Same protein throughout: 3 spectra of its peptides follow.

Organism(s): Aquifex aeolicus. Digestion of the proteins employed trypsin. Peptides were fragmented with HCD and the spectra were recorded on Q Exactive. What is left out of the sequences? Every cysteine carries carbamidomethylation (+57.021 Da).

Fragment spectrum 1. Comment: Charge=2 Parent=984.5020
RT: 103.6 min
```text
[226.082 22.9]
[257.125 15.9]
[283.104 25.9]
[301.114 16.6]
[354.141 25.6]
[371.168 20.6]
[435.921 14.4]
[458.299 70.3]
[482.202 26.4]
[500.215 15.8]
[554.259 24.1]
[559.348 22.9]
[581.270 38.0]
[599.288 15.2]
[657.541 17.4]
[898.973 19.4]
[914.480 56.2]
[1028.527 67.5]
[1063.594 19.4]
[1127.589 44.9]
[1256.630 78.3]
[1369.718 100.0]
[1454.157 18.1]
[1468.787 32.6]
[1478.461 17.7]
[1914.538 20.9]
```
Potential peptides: {"ENGAQVIEVNPEETPITK": "99%"}
Peak identities:
  458.30 y4
  559.35 y5
  914.48 y8
  1028.53 y9
  1127.59 y10
  1256.63 y11
  1369.72 y12
  1468.79 y13
  301.11 b3
  500.22 b5
  599.29 b6
  226.08 b2-18
  283.10 b3-18
  354.14 b4-18
  482.20 b5-18
  581.27 b6-18
  257.13 int GAQ
  371.17 int NGAQ

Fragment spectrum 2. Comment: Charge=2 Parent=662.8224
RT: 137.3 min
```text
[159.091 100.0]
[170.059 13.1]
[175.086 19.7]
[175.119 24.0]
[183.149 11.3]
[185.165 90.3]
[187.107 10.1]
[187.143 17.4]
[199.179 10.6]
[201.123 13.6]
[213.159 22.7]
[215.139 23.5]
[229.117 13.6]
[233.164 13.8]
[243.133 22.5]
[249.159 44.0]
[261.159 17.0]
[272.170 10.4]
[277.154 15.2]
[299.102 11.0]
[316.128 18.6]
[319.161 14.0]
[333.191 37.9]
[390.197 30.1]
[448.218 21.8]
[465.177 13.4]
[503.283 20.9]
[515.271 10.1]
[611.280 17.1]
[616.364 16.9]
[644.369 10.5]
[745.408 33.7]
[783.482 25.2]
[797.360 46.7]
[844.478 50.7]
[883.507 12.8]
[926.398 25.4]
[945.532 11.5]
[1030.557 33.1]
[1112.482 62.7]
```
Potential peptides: {"LVWEWYDWK": "99%"}
Peak identities:
  333.19 y2
  448.22 y3
  611.28 y4
  797.36 y5
  926.40 y6
  1112.48 y7
  213.16 b2
  185.17 a2
  316.13 int WE
  465.18 int WYD
  159.09 immonium W

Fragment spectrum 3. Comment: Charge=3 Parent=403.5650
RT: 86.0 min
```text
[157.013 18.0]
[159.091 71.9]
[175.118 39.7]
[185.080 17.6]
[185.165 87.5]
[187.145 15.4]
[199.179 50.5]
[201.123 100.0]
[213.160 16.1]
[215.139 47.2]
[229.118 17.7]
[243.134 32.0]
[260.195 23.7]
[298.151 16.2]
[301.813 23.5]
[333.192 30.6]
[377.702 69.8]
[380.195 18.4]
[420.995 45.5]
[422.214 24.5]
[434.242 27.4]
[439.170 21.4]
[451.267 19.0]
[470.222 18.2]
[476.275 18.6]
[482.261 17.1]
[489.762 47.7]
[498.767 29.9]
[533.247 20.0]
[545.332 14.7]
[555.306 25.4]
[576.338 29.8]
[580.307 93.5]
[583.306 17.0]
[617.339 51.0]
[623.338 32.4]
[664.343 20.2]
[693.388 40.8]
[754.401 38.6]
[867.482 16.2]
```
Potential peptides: {"VIELHGNIWK": "99%"}
Peak identities:
  333.19 y2
  617.34 y5
  754.40 y6
  377.70 y6^2
  867.48 y7
  434.24 y7^2
  498.77 y8^2
  555.31 y9^2
  213.16 b2
  489.76 y8-18^2
  185.17 a2
  380.20 int ELH
  422.21 int LHGN
  159.09 immonium W

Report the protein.
NAD-dependent protein deacylase (cobB, O67919).

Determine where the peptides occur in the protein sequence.
LVWEWYDWK (50-58), VIELHGNIWK (103-112), ENGAQVIEVNPEETPITK (193-210).

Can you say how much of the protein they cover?
37 of the 239 residues, or 15%.